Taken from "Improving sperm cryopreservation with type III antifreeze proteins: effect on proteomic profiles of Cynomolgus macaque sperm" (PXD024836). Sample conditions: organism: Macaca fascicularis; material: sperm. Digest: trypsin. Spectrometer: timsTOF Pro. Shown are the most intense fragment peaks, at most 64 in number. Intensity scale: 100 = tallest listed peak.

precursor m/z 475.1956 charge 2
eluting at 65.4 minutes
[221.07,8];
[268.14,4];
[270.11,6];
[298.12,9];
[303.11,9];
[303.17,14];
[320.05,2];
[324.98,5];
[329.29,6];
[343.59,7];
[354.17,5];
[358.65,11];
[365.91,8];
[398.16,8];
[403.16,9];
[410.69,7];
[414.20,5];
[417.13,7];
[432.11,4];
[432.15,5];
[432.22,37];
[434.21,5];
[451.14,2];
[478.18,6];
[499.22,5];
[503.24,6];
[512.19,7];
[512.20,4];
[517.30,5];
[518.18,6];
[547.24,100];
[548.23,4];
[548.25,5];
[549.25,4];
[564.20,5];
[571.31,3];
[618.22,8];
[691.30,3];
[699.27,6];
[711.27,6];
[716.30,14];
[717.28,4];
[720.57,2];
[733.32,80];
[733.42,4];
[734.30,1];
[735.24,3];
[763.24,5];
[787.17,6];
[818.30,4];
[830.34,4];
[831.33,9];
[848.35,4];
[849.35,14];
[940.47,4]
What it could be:
- TDWDEQR (0.90)
PTMs: none | Explained intensity: 56% | Bonds covered: 5 of 6 | Neutral mass: 948.377 Da | Peptide ends: one end was not made by the enzyme | Order not fixed by the main ion series: Q6-R7
Fragment annotation: 303.17 is y2 | 358.65 is y5-NH3 2+ | 403.16 is b3 | 414.20 is y3-H2O | 432.22 is y3 | 518.18 is b4 | 547.24 is y4 | 716.30 is y5-NH3 | 733.32 is y5 | 830.34 is y6-H2O | 831.33 is y6-NH3 | 848.35 is y6